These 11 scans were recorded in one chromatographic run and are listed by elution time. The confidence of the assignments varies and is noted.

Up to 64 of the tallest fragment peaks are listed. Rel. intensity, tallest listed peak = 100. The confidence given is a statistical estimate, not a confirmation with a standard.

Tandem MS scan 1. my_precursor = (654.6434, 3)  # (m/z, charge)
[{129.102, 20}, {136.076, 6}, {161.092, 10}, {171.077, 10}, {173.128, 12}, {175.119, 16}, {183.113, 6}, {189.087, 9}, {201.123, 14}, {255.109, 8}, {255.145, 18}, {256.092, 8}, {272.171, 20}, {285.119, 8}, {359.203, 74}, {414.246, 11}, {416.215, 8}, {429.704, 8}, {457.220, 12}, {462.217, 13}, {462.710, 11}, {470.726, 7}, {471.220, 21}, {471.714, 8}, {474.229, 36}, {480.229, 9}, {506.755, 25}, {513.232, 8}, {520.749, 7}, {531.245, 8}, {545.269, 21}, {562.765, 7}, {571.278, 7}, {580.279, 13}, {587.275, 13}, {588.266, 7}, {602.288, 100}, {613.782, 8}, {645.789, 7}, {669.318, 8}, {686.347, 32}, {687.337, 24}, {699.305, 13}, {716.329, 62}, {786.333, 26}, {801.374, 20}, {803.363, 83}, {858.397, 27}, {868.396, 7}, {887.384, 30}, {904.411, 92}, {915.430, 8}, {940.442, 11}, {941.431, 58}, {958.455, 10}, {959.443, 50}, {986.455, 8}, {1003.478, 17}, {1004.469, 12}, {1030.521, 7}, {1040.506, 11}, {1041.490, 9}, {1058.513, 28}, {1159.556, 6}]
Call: KGTENGVN[Deamidated]GTVTSNGADSPR
Estimated probability: 55%
Next best: KGTEN[Deamidated]GVNGTVTSNGADSPR 45%
These differ only in where the modification sits.
Protein's organism: Mus musculus
Matched peaks (first sequence):
161.092  TS-CO internal
171.077  TS-H2O internal
173.128  TV-CO internal
175.119  y1+
183.113  TV-H2O internal
189.087  TS internal
201.123  TV internal
255.145  y2-NH3+
272.171  y2+
359.203  y3+
416.215  b4+
429.704  b9++
471.220  b10-H2O++
471.714  b10-NH3++
474.229  y4+
480.229  b10++
513.232  b5-NH3+
520.749  b11-H2O++
545.269  y5+
571.278  b12-H2O++
580.279  b12++
587.275  b6+
602.288  y6+
669.318  b7-NH3+
686.347  b7+
699.305  y7-NH3+
716.329  y7+
786.333  y8-NH3+
801.374  b8+
803.363  y8+
858.397  b9+
887.384  y9-NH3+
904.411  y9+
941.431  b10-H2O+
959.443  b10+
986.455  y10-NH3+
1003.478  y10+
1030.521  a11+
1040.506  b11-H2O+
1041.490  b11-NH3+
1058.513  b11+
1159.556  b12+

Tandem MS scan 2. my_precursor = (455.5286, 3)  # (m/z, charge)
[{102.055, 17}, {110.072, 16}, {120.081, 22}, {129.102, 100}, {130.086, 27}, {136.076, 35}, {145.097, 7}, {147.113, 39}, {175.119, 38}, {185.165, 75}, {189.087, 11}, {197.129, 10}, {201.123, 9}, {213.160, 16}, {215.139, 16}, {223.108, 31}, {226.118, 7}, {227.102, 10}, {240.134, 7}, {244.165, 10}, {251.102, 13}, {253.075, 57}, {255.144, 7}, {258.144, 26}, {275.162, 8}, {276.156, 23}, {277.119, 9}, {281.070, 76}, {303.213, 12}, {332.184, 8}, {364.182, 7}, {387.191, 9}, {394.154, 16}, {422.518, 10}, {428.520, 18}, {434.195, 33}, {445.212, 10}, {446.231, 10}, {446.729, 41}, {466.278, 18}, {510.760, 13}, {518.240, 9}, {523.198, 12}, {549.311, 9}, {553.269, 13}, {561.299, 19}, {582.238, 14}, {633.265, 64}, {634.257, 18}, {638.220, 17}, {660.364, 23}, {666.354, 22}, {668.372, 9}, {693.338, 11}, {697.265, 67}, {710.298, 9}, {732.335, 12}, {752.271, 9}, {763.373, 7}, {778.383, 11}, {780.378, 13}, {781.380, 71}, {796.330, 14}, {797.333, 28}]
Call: C[Pyro-carbamidomethyl]HLEDNM[Oxidation]YKR
Estimated probability: 75%
Next best: none
Matched peaks:
102.055  immonium E
110.072  immonium H
136.076  immonium Y
175.119  y1+
253.075  a2+
281.070  b2+
303.213  y2+
332.184  y5-CH4SO++
364.182  y5++
394.154  b3+
434.195  precursor-CH4SO+++
466.278  y3+
523.198  b4+
549.311  y4-CH4SO+
638.220  b5+
752.271  b6+
778.383  y6-CH4SO+

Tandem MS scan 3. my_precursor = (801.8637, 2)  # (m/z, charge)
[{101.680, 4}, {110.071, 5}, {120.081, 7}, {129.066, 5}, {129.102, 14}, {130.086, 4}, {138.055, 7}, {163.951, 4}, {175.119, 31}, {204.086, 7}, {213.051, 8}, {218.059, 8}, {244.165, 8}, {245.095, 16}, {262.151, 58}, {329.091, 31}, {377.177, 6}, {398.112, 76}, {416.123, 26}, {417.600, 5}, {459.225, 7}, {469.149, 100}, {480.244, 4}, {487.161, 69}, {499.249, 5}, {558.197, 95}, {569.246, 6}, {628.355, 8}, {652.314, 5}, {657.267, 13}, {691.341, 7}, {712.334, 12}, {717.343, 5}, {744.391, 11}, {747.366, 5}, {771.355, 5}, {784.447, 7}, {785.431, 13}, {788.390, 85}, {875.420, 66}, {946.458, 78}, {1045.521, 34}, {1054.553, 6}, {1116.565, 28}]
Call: C[Carbamidomethyl]GQ[Ammonia-loss]SAAVASPGGSIDSR
Estimated probability: 75%
Next best: none
Matched peaks:
175.119  y1+
218.059  b2+
262.151  y2+
329.091  b3+
377.177  y3+
398.112  b4-H2O+
416.123  b4+
469.149  b5-H2O+
487.161  b5+
558.197  b6+
657.267  b7+
691.341  y7+
771.355  y8-NH3+
788.390  y8+
875.420  y9+
946.458  y10+
1045.521  y11+
1116.565  y12+

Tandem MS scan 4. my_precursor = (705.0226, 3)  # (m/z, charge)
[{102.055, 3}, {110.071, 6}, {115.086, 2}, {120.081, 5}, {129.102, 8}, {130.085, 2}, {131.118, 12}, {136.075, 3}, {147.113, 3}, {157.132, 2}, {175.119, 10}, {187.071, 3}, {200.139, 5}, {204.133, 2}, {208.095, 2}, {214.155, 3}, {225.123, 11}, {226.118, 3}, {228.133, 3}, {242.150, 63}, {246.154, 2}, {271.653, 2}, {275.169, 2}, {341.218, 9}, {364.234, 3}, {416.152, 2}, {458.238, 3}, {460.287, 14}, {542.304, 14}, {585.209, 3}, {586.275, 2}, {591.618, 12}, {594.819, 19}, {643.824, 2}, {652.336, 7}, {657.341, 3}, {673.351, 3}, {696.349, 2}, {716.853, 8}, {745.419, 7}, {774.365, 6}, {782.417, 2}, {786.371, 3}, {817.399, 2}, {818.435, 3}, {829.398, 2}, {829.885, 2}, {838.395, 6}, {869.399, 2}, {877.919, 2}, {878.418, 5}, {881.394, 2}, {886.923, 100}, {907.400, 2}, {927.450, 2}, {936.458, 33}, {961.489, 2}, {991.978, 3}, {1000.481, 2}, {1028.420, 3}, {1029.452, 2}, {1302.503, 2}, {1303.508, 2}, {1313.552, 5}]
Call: IQVPQDEDARTDAVDSVVR
Estimated probability: 99%
Next best: none
PTMs: none | Mass error: +0.6 ppm | Protein's organism: Mus musculus | Stretches of unproven order: A9-R10, T11-D12, A13-D15, S16-V18
Matched peaks:
102.055  immonium E
175.119  y1+
187.071  DA internal
200.139  QV-CO internal
214.155  a2+
225.123  b2-NH3+
226.118  PQ internal
228.133  QV internal
242.150  b2+
341.218  b3+
460.287  y4+
591.618  y16+++
594.819  y11++
643.824  y12-NH3++
652.336  y12++
716.853  y13++
745.419  y7+
774.365  y14++
829.398  y15-H2O++
829.885  y15-NH3++
838.395  y15++
877.919  y16-H2O++
878.418  y16-NH3++
886.923  y16++
927.450  y17-H2O++
936.458  y17++
961.489  y9+
991.978  y18-NH3++
1000.481  y18++

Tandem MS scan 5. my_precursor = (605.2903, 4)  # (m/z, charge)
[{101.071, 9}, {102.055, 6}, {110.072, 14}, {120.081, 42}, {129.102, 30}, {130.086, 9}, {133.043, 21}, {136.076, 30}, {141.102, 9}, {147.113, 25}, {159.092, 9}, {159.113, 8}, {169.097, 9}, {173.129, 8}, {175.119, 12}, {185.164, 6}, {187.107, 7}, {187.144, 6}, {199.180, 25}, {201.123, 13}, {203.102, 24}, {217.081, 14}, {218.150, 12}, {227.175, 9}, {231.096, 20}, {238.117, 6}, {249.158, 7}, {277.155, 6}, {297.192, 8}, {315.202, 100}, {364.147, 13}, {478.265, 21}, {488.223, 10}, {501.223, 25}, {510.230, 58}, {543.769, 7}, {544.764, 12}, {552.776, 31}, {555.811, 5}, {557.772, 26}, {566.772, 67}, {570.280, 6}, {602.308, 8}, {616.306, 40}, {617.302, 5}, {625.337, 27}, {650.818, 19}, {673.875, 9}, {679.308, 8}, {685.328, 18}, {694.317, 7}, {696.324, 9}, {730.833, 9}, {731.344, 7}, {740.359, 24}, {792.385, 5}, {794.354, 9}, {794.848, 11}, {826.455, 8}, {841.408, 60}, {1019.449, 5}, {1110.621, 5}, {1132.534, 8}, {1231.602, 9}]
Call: TEALN[Deamidated]HHNTLVC[Carbamidomethyl]SVTDFYPAK
Estimated probability: 55%
Next best: TEALNHHN[Deamidated]TLVC[Carbamidomethyl]SVTDFYPAK 40%
These differ only in where the modification sits.
Matched peaks (first sequence):
102.055  immonium E
110.072  immonium H
120.081  immonium F
129.102  y1-H2O+
130.086  y1-NH3+
133.043  immonium C(cam)
136.076  immonium Y
141.102  PA-CO internal
147.113  y1+
159.113  SV-CO internal
169.097  PA internal
187.107  SV internal
201.123  y2-NH3+
203.102  a2+
217.081  TD internal
218.150  y2+
231.096  b2+
297.192  y3-H2O+
315.202  y3+
364.147  TDF internal
478.265  y4+
501.223  b9-H2O++
510.230  b9++
557.772  b10-H2O++
566.772  b10++
616.306  b11++
625.337  y5+
696.324  b12++
730.833  b13-H2O++
740.359  y6+
841.408  y7+
1019.449  b9+
1132.534  b10+
1231.602  b11+

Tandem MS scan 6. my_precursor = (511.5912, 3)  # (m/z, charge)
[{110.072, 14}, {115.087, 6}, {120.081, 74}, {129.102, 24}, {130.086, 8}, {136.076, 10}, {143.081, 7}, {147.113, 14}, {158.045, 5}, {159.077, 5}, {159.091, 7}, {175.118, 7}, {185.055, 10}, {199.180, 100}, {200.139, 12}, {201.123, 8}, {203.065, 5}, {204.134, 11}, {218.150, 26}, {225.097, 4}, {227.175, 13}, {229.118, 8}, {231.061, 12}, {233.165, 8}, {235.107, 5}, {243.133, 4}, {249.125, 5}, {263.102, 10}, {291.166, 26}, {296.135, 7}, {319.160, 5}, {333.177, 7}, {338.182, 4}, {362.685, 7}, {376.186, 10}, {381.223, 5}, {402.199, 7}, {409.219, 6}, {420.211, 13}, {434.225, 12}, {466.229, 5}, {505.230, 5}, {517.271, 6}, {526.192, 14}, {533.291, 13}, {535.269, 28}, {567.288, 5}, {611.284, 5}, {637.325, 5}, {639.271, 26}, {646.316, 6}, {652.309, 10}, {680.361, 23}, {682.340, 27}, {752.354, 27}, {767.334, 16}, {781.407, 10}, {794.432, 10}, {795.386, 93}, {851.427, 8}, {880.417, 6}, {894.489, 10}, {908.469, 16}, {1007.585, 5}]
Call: N[Deamidated]DASHLLVFTTDAK
Estimated probability: 98%
Next best: none
PTMs: deamidation on N1 | Mass error: -0.0 ppm | Stretches of unproven order: N1-D2, A3-H5
Matched peaks:
110.072  immonium H
120.081  immonium F
129.102  y1-H2O+
130.086  y1-NH3+
147.113  y1+
200.139  y2-H2O+
201.123  y2-NH3+
203.065  a2+
218.150  y2+
231.061  b2+
296.135  ASH internal
333.177  y3+
338.182  SHL internal
409.219  ASHL internal
434.225  y4+
526.192  b5+
535.269  y5+
639.271  b6+
682.340  y6+
752.354  b7+
781.407  y7+
851.427  b8+
894.489  y8+
1007.585  y9+

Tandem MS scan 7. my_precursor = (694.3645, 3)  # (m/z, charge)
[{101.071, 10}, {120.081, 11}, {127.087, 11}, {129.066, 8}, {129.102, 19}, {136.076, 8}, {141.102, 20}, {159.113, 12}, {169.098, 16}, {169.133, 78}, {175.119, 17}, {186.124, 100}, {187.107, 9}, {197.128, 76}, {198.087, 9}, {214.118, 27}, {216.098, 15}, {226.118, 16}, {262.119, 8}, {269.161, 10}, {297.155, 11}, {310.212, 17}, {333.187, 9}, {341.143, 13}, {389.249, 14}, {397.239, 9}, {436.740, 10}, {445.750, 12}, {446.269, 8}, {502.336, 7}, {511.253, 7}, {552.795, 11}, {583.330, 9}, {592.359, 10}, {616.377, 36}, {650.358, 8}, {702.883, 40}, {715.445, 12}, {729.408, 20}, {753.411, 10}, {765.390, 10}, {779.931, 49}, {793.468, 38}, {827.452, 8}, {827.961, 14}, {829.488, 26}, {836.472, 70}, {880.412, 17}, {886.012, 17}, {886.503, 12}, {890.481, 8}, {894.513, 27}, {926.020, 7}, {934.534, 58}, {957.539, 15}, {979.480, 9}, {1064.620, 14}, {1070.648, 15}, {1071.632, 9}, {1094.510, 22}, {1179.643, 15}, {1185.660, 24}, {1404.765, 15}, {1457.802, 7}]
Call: GASVNFTPQN[Deamidated]GITPLHIASR
Estimated probability: 99%
Next best: none
PTMs: deamidation on N10 | Mass error: +0.7 ppm | Protein's organism: Mus musculus | Stretches of unproven order: G1-A2, V4-F6, P8-Q9, G11-I12, P14-L15, A18-S19
Matched peaks:
101.071  a2+
120.081  immonium F
129.066  b2+
175.119  y1+
198.087  b3-H2O+
216.098  b3+
297.155  b4-H2O+
333.187  y3+
341.143  PQN[Deamidated] internal
397.239  y7++
446.269  y4+
511.253  PQN[Deamidated]GI internal
583.330  y5+
702.883  y13++
753.411  y14++
793.468  y7+
894.513  y8+
1064.620  y10+
1179.643  y11+
1404.765  y13+

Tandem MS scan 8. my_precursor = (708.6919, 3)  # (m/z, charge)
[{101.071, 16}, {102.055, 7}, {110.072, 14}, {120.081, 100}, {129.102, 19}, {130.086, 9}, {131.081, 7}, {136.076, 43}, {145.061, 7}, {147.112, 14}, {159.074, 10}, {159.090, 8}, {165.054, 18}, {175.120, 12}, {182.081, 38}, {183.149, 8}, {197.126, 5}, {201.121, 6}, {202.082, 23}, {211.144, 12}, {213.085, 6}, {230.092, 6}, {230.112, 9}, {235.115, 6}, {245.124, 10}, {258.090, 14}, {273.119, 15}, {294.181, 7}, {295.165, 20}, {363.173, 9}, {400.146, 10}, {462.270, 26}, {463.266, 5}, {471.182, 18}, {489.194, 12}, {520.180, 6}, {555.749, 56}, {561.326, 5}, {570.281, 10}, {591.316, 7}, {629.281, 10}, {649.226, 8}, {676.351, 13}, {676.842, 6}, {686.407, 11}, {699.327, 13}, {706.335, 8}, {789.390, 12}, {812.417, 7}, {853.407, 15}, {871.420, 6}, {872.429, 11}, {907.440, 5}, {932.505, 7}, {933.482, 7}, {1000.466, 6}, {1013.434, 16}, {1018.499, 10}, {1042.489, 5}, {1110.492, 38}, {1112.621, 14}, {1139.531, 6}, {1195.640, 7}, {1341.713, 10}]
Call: SGGASEPLLPHQPSLETQLY
Estimated probability: 90%
Next best: none
PTMs: none | Mass error: +0.2 ppm | Protein's organism: Mus musculus | Stretches of unproven order: S1-G2, S5-E6, P7-L8, P10-Q18
Matched peaks:
101.071  immonium Q
102.055  immonium E
110.072  immonium H
136.076  immonium Y
145.061  b2+
182.081  y1+
202.082  b3+
245.124  a4+
273.119  b4+
295.165  y2+
471.182  b6-H2O+
489.194  b6+
699.327  b8+
812.417  b9+

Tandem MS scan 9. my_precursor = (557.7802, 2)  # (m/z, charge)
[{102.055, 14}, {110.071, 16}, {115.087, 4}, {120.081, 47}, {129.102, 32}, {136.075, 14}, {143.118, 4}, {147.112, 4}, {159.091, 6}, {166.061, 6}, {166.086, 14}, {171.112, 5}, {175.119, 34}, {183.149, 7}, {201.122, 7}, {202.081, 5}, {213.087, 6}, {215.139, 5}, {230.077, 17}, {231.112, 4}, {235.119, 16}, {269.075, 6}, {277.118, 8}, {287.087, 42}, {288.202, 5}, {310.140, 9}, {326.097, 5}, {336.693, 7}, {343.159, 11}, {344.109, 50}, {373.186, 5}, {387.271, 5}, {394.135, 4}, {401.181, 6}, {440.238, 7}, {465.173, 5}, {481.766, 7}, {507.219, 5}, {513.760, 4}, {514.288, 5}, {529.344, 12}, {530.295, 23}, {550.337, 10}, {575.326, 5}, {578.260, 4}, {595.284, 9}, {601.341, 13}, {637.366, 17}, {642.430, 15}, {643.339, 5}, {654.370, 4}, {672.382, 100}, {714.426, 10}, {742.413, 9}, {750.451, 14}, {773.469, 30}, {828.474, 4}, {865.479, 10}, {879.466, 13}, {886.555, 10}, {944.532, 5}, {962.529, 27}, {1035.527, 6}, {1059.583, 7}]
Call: [Formyl]-EEGVPTLWR
Estimated probability: 80%
Next best: none
Matched peaks:
102.055  immonium E
159.091  immonium W
175.119  y1+
269.075  b2-H2O+
287.087  b2+
326.097  b3-H2O+
336.693  y5++
344.109  b3+
575.326  y4+
654.370  y5-H2O+
672.382  y5+
828.474  y7+

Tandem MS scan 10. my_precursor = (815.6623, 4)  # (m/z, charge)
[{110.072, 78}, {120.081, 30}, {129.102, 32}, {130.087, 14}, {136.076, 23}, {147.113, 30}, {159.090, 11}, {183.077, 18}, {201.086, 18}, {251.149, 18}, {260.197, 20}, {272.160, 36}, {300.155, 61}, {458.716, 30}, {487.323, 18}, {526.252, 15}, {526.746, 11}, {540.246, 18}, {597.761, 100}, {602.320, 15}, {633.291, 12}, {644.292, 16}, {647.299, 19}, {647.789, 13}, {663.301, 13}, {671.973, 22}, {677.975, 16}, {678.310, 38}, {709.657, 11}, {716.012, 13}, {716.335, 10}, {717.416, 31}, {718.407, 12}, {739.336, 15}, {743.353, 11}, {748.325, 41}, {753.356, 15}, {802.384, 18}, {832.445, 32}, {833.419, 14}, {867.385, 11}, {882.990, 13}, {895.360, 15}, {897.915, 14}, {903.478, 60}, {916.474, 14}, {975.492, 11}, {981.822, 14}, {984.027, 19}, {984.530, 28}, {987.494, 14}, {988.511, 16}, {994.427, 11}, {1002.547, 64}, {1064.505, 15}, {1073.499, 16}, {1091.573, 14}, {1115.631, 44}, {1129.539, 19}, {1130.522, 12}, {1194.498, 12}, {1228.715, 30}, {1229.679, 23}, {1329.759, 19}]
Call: [Formyl]-TAVIDHHNYDVSDLGQHTLIVADTENLLK
Estimated probability: 80%
Next best: T[Formyl]AVIDHHNYDVSDLGQHTLIVADTENLLK 5%
These differ only in where the modification sits.
Protein's organism: Mus musculus
Matched peaks (first sequence):
110.072  immonium H
129.102  y1-H2O+
130.087  y1-NH3+
136.076  immonium Y
147.113  y1+
183.077  b2-H2O+
201.086  b2+
260.197  y2+
272.160  a3+
300.155  b3+
458.716  b8++
487.323  y4+
540.246  b9++
597.761  b10++
644.292  b17+++
647.299  b11++
677.975  b18+++
678.310  b18+++ isotope
717.416  y6+
748.325  b13++
753.356  b20+++
802.384  b7+
832.445  y7+
882.990  y16++
903.478  y8+
984.027  y18++
984.530  y9-H2O+
987.494  y26+++
1002.547  y9+
1115.631  y10+
1129.539  b20++
1228.715  y11+
1329.759  y12+

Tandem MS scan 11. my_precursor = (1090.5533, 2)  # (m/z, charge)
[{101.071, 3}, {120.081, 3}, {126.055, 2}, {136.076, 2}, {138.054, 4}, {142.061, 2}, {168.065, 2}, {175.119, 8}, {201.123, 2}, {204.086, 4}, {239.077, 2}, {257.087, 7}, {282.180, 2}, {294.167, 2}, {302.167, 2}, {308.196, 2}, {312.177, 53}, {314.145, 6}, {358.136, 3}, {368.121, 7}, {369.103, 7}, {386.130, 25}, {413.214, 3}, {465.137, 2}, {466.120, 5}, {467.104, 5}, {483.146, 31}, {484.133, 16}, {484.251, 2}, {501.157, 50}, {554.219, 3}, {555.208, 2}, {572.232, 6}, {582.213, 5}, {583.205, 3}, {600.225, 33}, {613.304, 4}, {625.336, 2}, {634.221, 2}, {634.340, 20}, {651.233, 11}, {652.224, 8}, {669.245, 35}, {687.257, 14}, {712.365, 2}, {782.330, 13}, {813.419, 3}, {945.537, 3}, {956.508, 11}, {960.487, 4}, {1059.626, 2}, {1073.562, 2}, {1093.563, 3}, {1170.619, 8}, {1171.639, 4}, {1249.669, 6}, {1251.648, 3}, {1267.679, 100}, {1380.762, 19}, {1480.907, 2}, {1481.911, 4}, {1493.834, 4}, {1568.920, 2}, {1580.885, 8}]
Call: [Formyl]-NNEDVSIIPPLFTVSVDHR
Estimated probability: 85%
Next best: none
PTMs: formylation on the N-terminus | Mass error: +0.5 ppm | Protein's organism: Mus musculus | Stretches of unproven order: N1-N2, S15-D17
Matched peaks:
120.081  immonium F
175.119  y1+
201.123  SI internal
239.077  b2-H2O+
257.087  b2+
294.167  y2-H2O+
308.196  IPP internal
312.177  y2+
358.136  a3+
368.121  b3-H2O+
369.103  b3-NH3+
386.130  b3+
483.146  b4-H2O+
484.133  b4-NH3+
501.157  b4+
572.232  a5+
582.213  b5-H2O+
600.225  b5+
613.304  y5+
625.336  y11-H2O++
634.340  y11++
669.245  b6-H2O+
687.257  b6+
712.365  y6+
782.330  b7-H2O+
813.419  y7+
960.487  y8+
1073.562  y9+
1170.619  y10+
1249.669  y11-H2O+
1267.679  y11+
1380.762  y12+
1493.834  y13+
1580.885  y14+

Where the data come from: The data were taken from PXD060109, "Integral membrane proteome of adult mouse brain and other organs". The sample was sourced from Mus musculus. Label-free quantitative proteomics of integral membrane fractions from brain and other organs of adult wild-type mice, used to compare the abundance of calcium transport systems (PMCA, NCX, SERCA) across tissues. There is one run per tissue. Enzyme: trypsin.